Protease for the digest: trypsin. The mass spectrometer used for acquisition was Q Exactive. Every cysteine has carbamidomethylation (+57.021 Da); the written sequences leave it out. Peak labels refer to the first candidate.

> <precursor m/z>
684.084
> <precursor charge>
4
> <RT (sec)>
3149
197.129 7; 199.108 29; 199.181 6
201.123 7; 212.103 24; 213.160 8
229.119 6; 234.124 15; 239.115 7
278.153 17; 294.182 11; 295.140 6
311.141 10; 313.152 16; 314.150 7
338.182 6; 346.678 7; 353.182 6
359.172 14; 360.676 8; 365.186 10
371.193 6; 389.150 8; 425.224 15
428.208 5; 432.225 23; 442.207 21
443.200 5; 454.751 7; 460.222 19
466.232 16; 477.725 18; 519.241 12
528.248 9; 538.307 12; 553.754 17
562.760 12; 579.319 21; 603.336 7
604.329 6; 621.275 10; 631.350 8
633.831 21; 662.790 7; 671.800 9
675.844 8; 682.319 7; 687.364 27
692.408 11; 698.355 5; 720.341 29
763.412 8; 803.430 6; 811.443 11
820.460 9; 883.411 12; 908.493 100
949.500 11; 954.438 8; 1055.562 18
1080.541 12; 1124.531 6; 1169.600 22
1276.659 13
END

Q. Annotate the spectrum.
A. b2 = 239.115 | y2 = 278.153 | int(PPV) = 294.182 | b8+++ = 295.140 | b6++ = 311.141 | int(EQI-H2O) = 353.182 | b7++ = 360.676 | y3 = 365.186 | int(EQI) = 371.193 | int(MEQ) = 389.150 | int(PPVM) = 425.224 | b8++ = 442.207 | y4 = 466.232 | b9++ = 477.725 | b10-H2O++ = 519.241 | b10++ = 528.248 | b11-H2O++ = 562.760 | y5 = 579.319 | b6 = 621.275 | b13-H2O++ = 671.800 | int(PPVMEQ) = 682.319 | y12++ = 687.364 | y6 = 692.408 | int(PVMEQI) = 698.355 | b7 = 720.341 | y7-NH3 = 803.430 | y7 = 820.460 | b8 = 883.411 | y8 = 949.500 | b9 = 954.438 | y9 = 1080.541 | y11 = 1276.659

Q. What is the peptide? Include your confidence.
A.
1. THSHSAVYATSMSPPVMEQIITSMK, probability 99%

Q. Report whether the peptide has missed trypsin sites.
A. None were missed.